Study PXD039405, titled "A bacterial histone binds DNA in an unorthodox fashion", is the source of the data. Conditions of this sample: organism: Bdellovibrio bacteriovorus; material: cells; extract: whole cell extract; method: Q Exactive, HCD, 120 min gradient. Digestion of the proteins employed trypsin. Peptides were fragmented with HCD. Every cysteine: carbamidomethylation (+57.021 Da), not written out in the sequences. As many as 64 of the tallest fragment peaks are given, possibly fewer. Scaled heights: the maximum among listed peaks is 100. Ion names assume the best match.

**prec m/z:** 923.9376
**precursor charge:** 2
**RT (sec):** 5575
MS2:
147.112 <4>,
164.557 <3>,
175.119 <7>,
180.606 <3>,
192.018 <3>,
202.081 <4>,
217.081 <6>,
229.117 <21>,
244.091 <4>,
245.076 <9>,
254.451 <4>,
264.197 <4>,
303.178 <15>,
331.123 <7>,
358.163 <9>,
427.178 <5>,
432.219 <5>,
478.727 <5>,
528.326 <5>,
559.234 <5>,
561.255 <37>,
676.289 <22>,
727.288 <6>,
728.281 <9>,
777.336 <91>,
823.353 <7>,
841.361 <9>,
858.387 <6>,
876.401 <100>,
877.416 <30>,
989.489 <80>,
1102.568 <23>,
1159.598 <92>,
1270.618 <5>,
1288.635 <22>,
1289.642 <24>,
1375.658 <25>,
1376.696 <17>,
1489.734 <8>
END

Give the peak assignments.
{"y1": 175.12, "int NS": 202.08, "int SE": 217.08, "b2": 229.12, "int EN": 244.09, "int DE": 245.08, "y2": 303.18, "int ENS": 331.12, "b3": 358.16, "y3": 432.22, "b5": 559.23, "y4": 561.26, "y5": 676.29, "b7-H2O": 727.29, "b7-NH3": 728.28, "y6": 777.34, "b8-NH3": 841.36, "b8": 858.39, "y7": 876.40, "y8": 989.49, "y9": 1102.57, "y10": 1159.60, "y11-H2O": 1270.62, "y11": 1288.64, "y11+i": 1289.64, "y12": 1375.66, "y13": 1489.73}

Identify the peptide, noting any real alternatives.
IDENSEGLLVTDEEQR, probability 99%

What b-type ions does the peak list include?
b2, b3, b5 and b8.